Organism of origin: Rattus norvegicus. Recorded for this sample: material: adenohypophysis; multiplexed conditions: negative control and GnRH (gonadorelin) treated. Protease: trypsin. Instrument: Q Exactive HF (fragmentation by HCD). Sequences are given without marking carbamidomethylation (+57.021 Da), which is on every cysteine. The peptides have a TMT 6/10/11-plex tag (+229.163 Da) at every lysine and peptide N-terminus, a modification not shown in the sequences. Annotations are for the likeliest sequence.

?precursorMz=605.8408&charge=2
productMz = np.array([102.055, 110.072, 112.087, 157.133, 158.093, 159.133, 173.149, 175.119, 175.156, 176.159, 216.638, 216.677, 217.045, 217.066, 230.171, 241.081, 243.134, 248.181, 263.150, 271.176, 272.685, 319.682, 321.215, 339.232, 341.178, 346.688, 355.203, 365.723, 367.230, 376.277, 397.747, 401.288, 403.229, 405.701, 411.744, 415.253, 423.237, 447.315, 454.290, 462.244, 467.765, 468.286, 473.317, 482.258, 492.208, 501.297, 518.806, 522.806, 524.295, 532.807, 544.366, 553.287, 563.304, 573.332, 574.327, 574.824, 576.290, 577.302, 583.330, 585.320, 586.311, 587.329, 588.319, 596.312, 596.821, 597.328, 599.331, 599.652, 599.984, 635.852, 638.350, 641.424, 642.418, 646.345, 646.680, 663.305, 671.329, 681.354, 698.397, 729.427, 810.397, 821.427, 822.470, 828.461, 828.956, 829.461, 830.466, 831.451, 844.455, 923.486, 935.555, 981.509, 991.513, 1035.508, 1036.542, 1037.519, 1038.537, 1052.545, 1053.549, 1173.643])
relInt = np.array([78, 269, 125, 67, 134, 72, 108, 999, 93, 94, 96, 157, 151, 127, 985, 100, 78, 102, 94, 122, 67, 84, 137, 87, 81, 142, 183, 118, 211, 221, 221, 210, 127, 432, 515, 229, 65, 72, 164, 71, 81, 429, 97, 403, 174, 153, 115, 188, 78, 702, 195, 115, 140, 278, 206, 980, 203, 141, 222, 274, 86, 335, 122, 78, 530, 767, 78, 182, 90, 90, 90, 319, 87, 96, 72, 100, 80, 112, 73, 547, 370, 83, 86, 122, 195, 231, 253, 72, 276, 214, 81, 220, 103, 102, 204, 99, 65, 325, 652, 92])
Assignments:
- y1 +R, 175.119
- y3 +IL, 401.288
- y6 +AQE, 729.427
- y7 +D, 844.455
- b1 +H, 367.230
- b2 +D, 482.258
- b4 +AQ, 681.354
- b4++, 341.178
- b5 +E, 810.397
- b5++, 405.701
- b6 +I, 923.486
- b6++, 462.244
- y1-NH3, 158.093
- y2-NH3, 271.176
- a1, 339.232
- precursor-NH3++, 597.328
- imm. E, 102.055
- imm. H, 110.072
- imm. R-NH3, 112.087
- whole tag, 230.171
Interpretation: HDAQEILR, 99%
PTMs: only the fixed ones
Calculated monoisotopic mass: 1209.6669 Da
Mass error: +0.1 ppm
Backbone bonds with an ion: 6 of 7
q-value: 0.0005
Protein's organism: Rattus norvegicus
Neutral mass: 1209.667 Da
Order not fixed by the main ion series: A3-Q4